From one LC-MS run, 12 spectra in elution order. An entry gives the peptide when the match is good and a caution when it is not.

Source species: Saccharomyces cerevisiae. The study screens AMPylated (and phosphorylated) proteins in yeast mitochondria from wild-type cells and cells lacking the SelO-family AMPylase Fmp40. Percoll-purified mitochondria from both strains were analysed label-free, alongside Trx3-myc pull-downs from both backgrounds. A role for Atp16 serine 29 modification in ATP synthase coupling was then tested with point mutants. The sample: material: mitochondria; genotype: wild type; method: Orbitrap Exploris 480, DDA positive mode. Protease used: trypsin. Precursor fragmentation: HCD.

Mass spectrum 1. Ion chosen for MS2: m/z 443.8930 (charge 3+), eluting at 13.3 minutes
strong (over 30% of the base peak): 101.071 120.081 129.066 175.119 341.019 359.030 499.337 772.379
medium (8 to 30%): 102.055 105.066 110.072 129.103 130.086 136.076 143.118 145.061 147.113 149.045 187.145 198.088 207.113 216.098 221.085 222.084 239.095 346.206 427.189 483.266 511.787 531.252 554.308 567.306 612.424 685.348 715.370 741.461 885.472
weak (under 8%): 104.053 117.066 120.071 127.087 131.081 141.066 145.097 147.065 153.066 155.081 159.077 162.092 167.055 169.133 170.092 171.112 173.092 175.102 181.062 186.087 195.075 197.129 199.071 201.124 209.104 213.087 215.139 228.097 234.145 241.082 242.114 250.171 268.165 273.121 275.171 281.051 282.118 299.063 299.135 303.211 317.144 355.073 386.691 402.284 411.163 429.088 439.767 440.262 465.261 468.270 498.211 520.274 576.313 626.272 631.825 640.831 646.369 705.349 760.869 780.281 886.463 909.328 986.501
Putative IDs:
1. GAGSATLSMAHAGAK 99%
PTMs: none | Calculated mass: 1328.6507 Da | Precursor mass error: +4.9 ppm
Ions assigned: 101.07 a2; 104.05 imm M; 110.07 imm H; 129.07 b2; 129.10 y1-H2O; 130.09 y1-NH3; 147.11 y1; 186.09 b3; 198.09 AGS-H2O internal; 201.12 y2-NH3; 216.10 AGS internal; 273.12 b4; 275.17 y3; 317.14 GSAT internal; 346.21 y4; 386.69 y8 2+; 427.19 b6-H2O; 483.27 y5; 520.27 y11-H2O 2+; 554.31 y6; 685.35 y7; 772.38 y8; 885.47 y9; 986.50 y10

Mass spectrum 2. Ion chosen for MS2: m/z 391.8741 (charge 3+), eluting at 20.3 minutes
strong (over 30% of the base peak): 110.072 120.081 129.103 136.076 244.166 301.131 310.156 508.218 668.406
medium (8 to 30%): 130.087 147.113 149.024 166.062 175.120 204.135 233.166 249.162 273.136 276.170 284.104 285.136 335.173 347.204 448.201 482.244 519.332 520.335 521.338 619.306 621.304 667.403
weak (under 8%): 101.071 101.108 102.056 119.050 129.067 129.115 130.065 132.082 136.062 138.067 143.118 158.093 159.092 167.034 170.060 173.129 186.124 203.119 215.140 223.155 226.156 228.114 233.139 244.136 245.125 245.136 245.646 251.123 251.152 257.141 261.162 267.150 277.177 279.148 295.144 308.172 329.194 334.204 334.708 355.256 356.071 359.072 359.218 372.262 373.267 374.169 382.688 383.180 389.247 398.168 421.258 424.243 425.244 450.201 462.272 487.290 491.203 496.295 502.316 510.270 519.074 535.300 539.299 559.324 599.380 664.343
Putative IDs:
1. HLGLNEYATR 95%
PTMs: none | Calculated mass: 1172.5938 Da | Precursor mass error: +5.7 ppm
Ions assigned: 102.06 imm E; 110.07 imm H; 129.12 imm R; 136.08 imm Y; 158.09 y1-NH3; 175.12 y1; 223.16 a2; 233.14 b2-H2O; 251.15 b2; 276.17 y2; 308.17 b3; 329.19 y3-H2O; 347.20 y3; 421.26 b4; 510.27 y4; 535.30 b5; 621.30 y5-H2O; 664.34 b6

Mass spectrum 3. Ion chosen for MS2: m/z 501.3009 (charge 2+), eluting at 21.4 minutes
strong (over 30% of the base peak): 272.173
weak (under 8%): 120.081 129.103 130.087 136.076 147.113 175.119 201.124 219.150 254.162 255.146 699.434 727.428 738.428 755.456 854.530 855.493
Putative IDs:
1. FVNRPLQK 95%
PTMs: none | Calculated mass: 1000.5818 Da | Precursor mass error: +5.4 ppm
Ions assigned: 120.08 imm F; 129.10 y1-H2O; 130.09 y1-NH3; 147.11 y1; 219.15 a2; 699.43 a6; 727.43 b6; 738.43 y6-NH3; 755.46 y6; 854.53 y7; 855.49 b7

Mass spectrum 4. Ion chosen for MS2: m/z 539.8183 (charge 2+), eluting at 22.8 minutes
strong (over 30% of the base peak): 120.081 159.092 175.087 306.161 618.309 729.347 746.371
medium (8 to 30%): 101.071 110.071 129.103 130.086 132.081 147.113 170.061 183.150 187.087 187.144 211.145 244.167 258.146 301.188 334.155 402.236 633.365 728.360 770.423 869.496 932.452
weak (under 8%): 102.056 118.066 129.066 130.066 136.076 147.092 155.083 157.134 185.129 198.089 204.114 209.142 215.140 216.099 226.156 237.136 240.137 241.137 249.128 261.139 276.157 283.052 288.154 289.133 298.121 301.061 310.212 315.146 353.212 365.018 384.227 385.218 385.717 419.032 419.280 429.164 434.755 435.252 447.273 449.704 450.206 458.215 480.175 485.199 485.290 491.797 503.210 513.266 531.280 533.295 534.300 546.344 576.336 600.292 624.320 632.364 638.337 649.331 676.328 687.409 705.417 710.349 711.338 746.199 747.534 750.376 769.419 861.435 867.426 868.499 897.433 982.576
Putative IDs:
1. PLVHVASVEK 65%
2. other 35%
Ions assigned: 102.06 imm E; 110.07 imm H; 129.10 y1-H2O; 130.09 y1-NH3; 147.11 y1; 183.15 a2; 211.15 b2; 258.15 y2-H2O; 276.16 y2; 310.21 b3; 385.22 y7 2+; 402.24 b8 2+; 419.28 a4; 434.76 y8 2+; 447.27 b4; 533.30 y5; 546.34 b5; 632.36 y6; 769.42 y7; 868.50 y8

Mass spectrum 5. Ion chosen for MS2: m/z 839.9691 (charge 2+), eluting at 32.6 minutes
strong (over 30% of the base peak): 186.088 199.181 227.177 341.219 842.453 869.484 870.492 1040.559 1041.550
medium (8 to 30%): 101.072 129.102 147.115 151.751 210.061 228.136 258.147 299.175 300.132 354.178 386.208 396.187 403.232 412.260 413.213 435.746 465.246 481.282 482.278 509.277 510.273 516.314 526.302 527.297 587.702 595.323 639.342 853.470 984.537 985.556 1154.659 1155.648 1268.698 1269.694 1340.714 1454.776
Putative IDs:
1. IINANIGNPQQLQQK 99%
PTMs: none | Calculated mass: 1677.9162 Da | Precursor mass error: +4.4 ppm
Ions assigned: 101.07 imm Q; 129.10 y1-H2O; 147.12 y1; 199.18 a2; 227.18 b2; 258.15 y2-NH3; 299.18 INA internal; 300.13 NAN internal; 341.22 b3; 354.18 PQQ internal; 386.21 y3-NH3; 403.23 y3; 412.26 b4; 509.28 b5-NH3; 516.31 y4; 526.30 b5; 595.32 PQQLQ internal; 869.48 y7; 1040.56 y9

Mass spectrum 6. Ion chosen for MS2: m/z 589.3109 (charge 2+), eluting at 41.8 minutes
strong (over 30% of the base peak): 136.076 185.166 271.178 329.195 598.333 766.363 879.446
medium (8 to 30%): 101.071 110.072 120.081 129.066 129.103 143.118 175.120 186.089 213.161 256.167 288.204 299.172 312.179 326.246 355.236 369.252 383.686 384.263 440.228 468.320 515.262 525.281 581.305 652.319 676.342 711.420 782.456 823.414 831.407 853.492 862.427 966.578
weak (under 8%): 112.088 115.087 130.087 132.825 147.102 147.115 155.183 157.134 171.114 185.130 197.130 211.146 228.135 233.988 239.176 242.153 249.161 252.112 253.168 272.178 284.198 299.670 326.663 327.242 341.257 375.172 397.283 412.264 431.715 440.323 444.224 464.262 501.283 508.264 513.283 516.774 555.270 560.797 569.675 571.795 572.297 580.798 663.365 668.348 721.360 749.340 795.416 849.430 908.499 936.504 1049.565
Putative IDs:
1. GAGILNHADGPR 99%
PTMs: none | Calculated mass: 1176.6000 Da | Precursor mass error: +6.2 ppm
Ions assigned: 101.07 a2; 110.07 imm H; 112.09 imm R-NH3; 129.07 b2; 175.12 y1; 186.09 b3; 242.15 AGI internal; 271.18 a4; 272.18 y2; 284.20 GIL internal; 299.17 b4; 326.66 y6 2+; 329.20 y3; 355.24 AGIL internal; 375.17 y7-NH3 2+; 383.69 y7 2+; 384.26 a5; 412.26 b5; 431.72 y8-NH3 2+; 440.23 y8 2+; 444.22 y4; 515.26 y5; 516.77 y10-NH3 2+; 525.28 y10 2+; 560.80 y11 2+; 580.80 precursor-NH3 2+; 652.32 y6; 663.37 b7; 749.34 y7-NH3; 766.36 y7; 831.41 b9-H2O; 849.43 b9; 862.43 y8-NH3; 879.45 y8; 1049.57 y10

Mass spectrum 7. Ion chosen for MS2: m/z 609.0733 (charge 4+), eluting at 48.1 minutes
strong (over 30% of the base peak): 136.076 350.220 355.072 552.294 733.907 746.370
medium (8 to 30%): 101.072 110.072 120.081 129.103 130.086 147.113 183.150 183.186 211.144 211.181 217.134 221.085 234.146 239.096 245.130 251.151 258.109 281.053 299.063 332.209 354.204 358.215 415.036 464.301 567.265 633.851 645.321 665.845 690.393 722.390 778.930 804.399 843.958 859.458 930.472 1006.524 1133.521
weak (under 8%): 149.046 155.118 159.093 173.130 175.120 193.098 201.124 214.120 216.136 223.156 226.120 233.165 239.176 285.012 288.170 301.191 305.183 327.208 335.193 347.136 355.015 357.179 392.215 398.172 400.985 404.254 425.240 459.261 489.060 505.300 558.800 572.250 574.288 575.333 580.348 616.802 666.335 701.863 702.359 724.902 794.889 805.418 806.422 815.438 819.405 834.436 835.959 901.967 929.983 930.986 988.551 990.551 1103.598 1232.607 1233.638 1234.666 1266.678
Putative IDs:
1. HLVPQGN(+0.98)GYSLYIRPTMIGTSK 90%
PTMs: deamidation on N7 | Calculated mass: 2432.2522 Da | Precursor mass error: +4.9 ppm
Ions assigned: 101.07 imm Q; 110.07 imm H; 129.10 y1-H2O; 130.09 y1-NH3; 136.08 imm Y; 147.11 y1; 159.09 y3-H2O 2+; 216.14 y2-H2O; 223.16 a2; 234.15 y2; 251.15 b2; 288.17 b5 2+; 332.21 b3-H2O; 335.19 y3; 350.22 b3; 392.22 y4; 398.17 PQGN(+0.98) internal; 505.30 y5; 575.33 b5; 633.85 y11 2+; 690.39 y12 2+; 724.90 y13-H2O 2+; 733.91 y13 2+; 804.40 b8; 815.44 y14 2+; 834.44 y8; 843.96 y15 2+; 929.98 y17 2+; 990.55 y9

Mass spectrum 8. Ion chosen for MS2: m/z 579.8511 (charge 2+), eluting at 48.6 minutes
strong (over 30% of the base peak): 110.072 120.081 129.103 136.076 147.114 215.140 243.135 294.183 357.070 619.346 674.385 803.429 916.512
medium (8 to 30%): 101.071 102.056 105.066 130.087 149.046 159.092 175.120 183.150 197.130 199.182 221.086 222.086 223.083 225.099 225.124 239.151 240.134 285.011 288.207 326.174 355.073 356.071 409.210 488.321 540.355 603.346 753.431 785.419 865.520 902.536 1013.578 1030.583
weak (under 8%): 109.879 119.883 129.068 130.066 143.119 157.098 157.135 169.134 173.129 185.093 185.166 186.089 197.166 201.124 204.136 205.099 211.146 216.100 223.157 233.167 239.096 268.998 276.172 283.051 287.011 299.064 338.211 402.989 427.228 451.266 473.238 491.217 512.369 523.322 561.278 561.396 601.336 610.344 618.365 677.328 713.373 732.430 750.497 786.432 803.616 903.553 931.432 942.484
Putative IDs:
1. KQGLLPLN(+0.98)FK 99%
PTMs: deamidation on N8 | Calculated mass: 1157.6808 Da | Precursor mass error: +5.9 ppm
Ions assigned: 101.07 imm Q; 120.08 imm F; 129.10 y1-H2O; 130.09 y1-NH3; 147.11 y1; 239.15 b2-H2O; 240.13 b2-NH3; 276.17 y2-H2O; 294.18 y2; 326.17 PLN(+0.98) internal; 409.21 y3; 523.32 b5-NH3; 540.36 b5; 619.35 y5; 732.43 y6; 750.50 b7; 865.52 b8; 902.54 y8; 1013.58 y9-NH3; 1030.58 y9

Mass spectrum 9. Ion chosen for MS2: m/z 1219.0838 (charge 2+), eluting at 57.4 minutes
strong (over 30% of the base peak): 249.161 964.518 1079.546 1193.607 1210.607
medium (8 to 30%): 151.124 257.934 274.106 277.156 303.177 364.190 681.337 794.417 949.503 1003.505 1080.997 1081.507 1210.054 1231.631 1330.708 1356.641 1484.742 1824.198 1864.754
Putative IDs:
1. YISLNDMDKYNN(+0.98)GILTNYQR selected as M+1 80%
2. other 20%
Ions assigned: 249.16 a2; 277.16 b2; 303.18 y2; 364.19 b3; 681.34 y5; 794.42 y6; 964.52 y8; 1079.55 y9; 1193.61 y10; 1210.05 precursor-NH3 2+; 1356.64 y11; 1484.74 y12

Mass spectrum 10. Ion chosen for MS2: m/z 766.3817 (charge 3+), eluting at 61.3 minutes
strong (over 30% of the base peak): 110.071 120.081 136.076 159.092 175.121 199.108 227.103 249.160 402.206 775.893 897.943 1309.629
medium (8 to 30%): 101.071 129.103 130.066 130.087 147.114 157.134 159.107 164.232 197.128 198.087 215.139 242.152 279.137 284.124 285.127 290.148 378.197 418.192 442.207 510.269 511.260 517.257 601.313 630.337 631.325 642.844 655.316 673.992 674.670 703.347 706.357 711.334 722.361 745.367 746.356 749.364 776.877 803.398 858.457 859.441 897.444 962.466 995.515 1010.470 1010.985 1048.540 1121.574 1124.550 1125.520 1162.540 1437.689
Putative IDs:
1. YIPEGWLQGQEHIDINPMR selected as M+1 99%
PTMs: none | Calculated mass: 2295.1106 Da
Ions assigned: 101.07 imm Q; 110.07 imm H; 136.08 imm Y; 159.09 imm W; 175.12 y1; 199.11 PE-CO internal; 227.10 PE internal; 242.15 LQ internal; 249.16 a2; 284.12 PEG internal; 517.26 y4; 630.34 y5; 655.32 y11 2+; 673.99 y17 3+; 711.33 b12-NH3 2+; 745.37 y6; 746.36 b6; 775.89 y13 2+; 858.46 y7; 859.44 b7; 897.44 y15 2+; 897.94 y15 2+ isotope; 995.52 y8; 1010.47 y17 2+; 1124.55 y9; 1309.63 y11; 1437.69 y12

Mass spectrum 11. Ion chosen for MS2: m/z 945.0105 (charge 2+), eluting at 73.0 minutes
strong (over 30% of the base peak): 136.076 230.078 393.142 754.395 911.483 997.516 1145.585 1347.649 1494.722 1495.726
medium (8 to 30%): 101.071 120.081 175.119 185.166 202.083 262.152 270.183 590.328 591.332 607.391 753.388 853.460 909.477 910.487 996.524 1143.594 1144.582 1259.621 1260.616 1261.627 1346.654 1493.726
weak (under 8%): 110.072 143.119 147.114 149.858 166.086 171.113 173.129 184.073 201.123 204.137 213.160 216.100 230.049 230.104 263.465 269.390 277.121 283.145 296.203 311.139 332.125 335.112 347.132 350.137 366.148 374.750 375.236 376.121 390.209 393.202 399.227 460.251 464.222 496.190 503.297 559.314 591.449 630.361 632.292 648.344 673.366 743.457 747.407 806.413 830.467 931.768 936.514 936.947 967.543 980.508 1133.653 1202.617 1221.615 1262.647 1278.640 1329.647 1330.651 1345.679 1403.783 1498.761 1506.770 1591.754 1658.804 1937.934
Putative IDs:
1. VIGIDLGTTNSAVAIMEGK 65%
2. other 35%
Ions assigned: 147.11 y1; 185.17 a2; 204.14 y2; 213.16 b2; 270.18 b3; 464.22 y4; 648.34 y6; 747.41 y7; 936.51 precursor-NH3 2+; 1221.62 y12; 1260.62 y13-H2O; 1261.63 y13-NH3; 1278.64 y13; 1506.77 y15

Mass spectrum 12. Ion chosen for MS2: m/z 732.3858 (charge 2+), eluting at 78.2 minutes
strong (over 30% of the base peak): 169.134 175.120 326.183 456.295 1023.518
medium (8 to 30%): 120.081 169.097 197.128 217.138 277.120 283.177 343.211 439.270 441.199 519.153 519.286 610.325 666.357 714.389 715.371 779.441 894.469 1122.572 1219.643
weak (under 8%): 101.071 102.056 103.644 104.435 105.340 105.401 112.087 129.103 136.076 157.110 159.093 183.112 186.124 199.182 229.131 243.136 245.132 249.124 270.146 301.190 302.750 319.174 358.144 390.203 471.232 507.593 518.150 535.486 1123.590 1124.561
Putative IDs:
1. LMPVEDIFSISGR 99%
PTMs: none | Calculated mass: 1462.7490 Da | Precursor mass error: +5.5 ppm
Ions assigned: 102.06 imm E; 112.09 imm R-NH3; 120.08 imm F; 157.11 y1-H2O; 175.12 y1; 217.14 a2; 245.13 b2; 319.17 y3; 441.20 PVED internal; 519.29 y5; 610.33 y11 2+; 666.36 y6; 779.44 y7; 894.47 y8; 1023.52 y9; 1122.57 y10; 1219.64 y11